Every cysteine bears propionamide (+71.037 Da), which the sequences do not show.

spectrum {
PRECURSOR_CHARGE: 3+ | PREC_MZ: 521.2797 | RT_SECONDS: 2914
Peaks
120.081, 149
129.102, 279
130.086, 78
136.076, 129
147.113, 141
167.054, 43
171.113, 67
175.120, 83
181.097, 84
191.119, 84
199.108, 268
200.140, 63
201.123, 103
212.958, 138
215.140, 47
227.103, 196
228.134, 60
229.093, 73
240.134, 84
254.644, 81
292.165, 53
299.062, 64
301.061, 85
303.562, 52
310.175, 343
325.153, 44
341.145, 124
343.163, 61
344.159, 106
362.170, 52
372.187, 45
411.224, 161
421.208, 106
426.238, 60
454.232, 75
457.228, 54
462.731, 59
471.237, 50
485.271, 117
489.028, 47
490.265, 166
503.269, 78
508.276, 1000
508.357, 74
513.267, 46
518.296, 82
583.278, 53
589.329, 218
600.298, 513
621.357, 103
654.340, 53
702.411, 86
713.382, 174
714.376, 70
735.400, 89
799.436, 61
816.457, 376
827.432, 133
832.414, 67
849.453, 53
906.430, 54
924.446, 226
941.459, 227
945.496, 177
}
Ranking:
1. KQDLDINNIPTYK (99%)
Modified residues: none; Elemental formula: C69H112N18O23; Theoretical neutral mass: 1560.8148 Da; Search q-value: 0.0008; Protein: Calbindin (CALB1, P04467); Species: Bos taurus; Neutral mass: 1560.817 Da
Fragment assignments:
147.113 y(1)
310.175 y(2)
411.224 y(3)
508.276 y(4)
254.644 y(4)^2+
621.357 y(5)
735.400 y(6)
849.453 y(7)
372.187 b(3)
485.271 b(4)
600.298 b(5)
713.382 b(6)
827.432 b(7)
941.459 b(8)
471.237 b(8)^2+
129.102 y(1)-H2O
130.086 y(1)-NH3
292.165 y(2)-H2O
490.265 y(4)-H2O
832.414 y(7)-NH3
945.496 y(8)-NH3
240.134 b(2)-NH3
120.081 b(2)-H2O^2+
583.278 b(5)-NH3
924.446 b(8)-NH3
462.731 b(8)-NH3^2+
171.113 internal-PT-CO
181.097 internal-PT-H2O
199.108 internal-PT
200.140 internal-IN-CO
228.134 internal-IN
229.093 internal-NN
343.163 internal-DIN
344.159 internal-PTY-H2O
362.170 internal-PTY
426.238 internal-NIPT
457.228 internal-DLDI
136.076 immonium Y

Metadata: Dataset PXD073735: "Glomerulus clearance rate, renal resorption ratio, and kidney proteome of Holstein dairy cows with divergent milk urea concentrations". Sampled organism(s): Bos taurus. enzyme=trypsin. The mass spectrometer was Q Exactive HF.